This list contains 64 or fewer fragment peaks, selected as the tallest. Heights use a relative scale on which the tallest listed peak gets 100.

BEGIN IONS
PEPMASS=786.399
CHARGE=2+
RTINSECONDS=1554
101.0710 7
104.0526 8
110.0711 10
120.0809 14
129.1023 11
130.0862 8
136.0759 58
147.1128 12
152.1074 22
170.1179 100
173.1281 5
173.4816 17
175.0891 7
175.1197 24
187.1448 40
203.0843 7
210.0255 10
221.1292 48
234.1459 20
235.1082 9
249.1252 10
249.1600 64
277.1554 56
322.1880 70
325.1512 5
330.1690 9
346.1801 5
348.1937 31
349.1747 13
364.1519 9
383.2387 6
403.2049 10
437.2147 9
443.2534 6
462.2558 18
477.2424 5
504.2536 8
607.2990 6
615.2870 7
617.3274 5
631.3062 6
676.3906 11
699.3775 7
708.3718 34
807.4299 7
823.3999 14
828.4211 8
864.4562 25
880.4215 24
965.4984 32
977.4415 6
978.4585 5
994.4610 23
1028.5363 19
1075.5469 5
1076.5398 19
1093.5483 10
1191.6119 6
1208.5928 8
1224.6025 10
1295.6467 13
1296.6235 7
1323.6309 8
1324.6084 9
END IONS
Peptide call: LYAMQTGMK[hydroxyisobutyryl]IDSK (good)
Chemical formula: C68H114N16O22S2; Theoretical neutral mass: 1570.7735 Da; Share of listed intensity explained: 42%; Cleavages seen: 11 of 12; Species: Mus musculus; Measured neutral mass: 1570.783 Da; Stretches of unproven order: L1-Y2
Assigned peaks: 249.1600 a2 | 136.0759 immonium Y | 277.1554 b2 | 965.4984 y8 | 348.1937 b3 | 864.4562 y7 | 234.1459 y2 | 1076.5398 y9-NH3 | 462.2558 y4 | 1295.6467 y11 | 349.1747 y3 | 147.1128 y1 | 129.1023 y1-H2O | 676.3906 y5 | 403.2049 int GMK[hydroxyisobutyryl] | 1093.5483 y9 | 1224.6025 y10 | 104.0526 immonium M | 130.0862 y1-NH3 | 504.2536 int TGMK[hydroxyisobutyryl] | 807.4299 y6 | 101.0710 immonium Q | 607.2990 b5 | 443.2534 int K[hydroxyisobutyryl]ID | 1075.5469 y9-H2O

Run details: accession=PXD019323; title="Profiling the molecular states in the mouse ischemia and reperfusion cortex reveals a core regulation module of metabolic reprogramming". Taxonomy: Mus musculus. The study examines how lactate accumulating during the ischemia stage of ischemic stroke affects brain injury through protein lysine lactylation. Label-free proteome and lactylproteome profiling compared mouse ischemic cortex from sham mice, mice after 6 h ischemia, and mice after 1.5 h ischemia plus 24 h reperfusion, with three replicates per group. Proteins were digested with trypsin. MS2 spectra: HCD, acquired on Q Exactive Plus.